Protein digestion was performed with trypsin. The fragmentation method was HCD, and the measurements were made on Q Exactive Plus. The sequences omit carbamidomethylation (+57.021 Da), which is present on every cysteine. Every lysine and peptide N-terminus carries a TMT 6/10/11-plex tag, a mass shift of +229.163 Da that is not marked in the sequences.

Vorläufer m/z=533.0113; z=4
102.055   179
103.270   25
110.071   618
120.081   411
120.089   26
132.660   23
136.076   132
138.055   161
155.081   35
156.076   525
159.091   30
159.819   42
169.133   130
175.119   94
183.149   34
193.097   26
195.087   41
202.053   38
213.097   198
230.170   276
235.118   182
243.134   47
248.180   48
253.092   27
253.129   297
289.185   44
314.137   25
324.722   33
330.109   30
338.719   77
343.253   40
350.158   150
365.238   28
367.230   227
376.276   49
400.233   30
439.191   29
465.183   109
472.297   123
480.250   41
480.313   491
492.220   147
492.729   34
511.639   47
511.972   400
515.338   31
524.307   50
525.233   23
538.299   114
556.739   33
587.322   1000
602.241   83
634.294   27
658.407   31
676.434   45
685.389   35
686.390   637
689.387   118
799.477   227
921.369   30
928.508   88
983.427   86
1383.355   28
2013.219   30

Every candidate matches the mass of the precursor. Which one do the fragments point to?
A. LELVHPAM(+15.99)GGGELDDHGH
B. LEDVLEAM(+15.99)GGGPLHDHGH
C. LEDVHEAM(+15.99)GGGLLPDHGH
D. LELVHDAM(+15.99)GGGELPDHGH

Answer: B

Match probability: 99%
Assignments:
  102.055 immonium E
  110.071 immonium H
  155.081 internal-GP
  156.076 y1
  195.087 y2-H2O
  213.097 y2
  230.170 tag ion
  243.134 internal-LE
  253.092 internal-HD
  343.253 b1
  350.158 y3
  465.183 y4
  472.297 b2
  492.220 y10++
  556.739 y11-H2O++
  587.322 b3
  602.241 y5
  686.390 b4
  799.477 b5
  928.508 b6